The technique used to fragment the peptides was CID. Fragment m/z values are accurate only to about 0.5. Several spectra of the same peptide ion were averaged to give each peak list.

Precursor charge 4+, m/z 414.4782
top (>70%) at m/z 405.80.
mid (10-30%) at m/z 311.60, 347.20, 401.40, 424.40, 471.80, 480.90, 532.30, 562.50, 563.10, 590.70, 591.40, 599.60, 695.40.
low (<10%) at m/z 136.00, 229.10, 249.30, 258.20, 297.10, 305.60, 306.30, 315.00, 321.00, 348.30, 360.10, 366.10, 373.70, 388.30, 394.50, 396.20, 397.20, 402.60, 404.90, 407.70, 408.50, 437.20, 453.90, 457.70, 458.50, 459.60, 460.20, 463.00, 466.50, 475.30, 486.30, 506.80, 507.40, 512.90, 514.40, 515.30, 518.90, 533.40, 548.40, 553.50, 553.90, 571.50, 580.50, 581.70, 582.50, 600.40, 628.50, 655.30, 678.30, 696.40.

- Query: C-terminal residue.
  That is lysine (K).

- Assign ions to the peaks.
  347.20 y3 +SLK | 475.30 y4 +Q | 532.30 y5 +G | 695.40 y6 +Y | 404.90 y7^2+ +L | 518.90 y14^3+ | 424.40 b8^2+ | 480.90 b9^2+ +L | 562.50 b10^2+ +Y | 590.70 b11^2+ +G | 471.80 b9-H2O^2+ | 136.00 immonium Y | 533.40 y5 isotope | 696.40 y6 isotope

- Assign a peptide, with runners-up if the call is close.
  TGHSILHTLYGQSLK [confident, 99%]

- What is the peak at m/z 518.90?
  The signal at m/z 518.90 is annotated y14^3+: the last 14 residues (GHSILHTLYGQSLK), charge 3+.

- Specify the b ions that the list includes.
  b8, b9, b10 and b11.